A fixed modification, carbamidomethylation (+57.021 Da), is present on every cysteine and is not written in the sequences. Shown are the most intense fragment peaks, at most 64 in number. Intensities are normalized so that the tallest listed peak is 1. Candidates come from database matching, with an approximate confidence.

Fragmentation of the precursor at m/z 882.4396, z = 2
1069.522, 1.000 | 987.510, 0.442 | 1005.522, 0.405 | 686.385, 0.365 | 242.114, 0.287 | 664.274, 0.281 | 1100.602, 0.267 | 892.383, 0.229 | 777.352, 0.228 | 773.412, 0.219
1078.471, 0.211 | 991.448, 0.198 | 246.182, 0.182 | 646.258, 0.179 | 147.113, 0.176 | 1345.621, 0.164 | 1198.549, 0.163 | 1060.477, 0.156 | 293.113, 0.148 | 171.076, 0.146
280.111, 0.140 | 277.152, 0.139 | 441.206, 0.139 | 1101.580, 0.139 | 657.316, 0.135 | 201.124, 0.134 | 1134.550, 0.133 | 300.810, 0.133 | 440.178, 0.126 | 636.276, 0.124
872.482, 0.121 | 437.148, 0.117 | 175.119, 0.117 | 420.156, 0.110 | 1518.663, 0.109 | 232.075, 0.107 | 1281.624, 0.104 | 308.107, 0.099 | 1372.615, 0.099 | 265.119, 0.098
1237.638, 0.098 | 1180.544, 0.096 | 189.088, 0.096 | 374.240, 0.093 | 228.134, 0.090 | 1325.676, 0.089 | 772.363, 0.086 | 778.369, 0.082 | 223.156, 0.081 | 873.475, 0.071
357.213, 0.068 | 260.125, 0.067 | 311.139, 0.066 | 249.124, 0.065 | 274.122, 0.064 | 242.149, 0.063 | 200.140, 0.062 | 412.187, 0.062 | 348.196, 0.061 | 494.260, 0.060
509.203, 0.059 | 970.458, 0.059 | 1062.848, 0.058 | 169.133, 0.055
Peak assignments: 147.113 y1 +K, 246.182 y2 +V, 374.240 y3 +Q, 686.385 y7, 773.412 y8 +S, 872.482 y9 +V, 987.510 y10 +D, 494.260 y10^2, 1100.602 y11 +I, 1237.638 y12 +H, 293.113 b2 +[Formyl]-TY, 440.178 b3 +F, 664.274 b5 +SH, 777.352 b6 +I, 892.383 b7 +D, 991.448 b8 +V, 1078.471 b9 +S, 1518.663 b14, 357.213 y3-NH3, 509.203 b4-H2O, 646.258 b5-H2O, 1060.477 b9-H2O, 1372.615 b13-H2O, 265.119 a2, 412.187 a3, 636.276 a5, 200.140 int QV-CO, 228.134 int QV, 242.114 int SPG, 311.139 int YF, 441.206 int PGSAQ
Top hit: [Formyl]-TYFSHIDVSPGSAQVK (speculative, 35%); or T[Formyl]YFSHIDVSPGSAQVK (speculative, 25%); or TYFS[Formyl]HIDVSPGSAQVK (speculative, 25%)
The site of the modification is ambiguous.

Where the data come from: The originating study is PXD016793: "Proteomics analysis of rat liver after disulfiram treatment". Taxonomy: Rattus norvegicus. Experimental condition: strain: Sprague-Dawley; material: liver; treatment: none (standard diet alone); dose: 0 mg/kg body weight; medium: standard diet; time: 12 weeks. Proteolysis: trypsin. MS instrument: Q Exactive | fragmentation: HCD.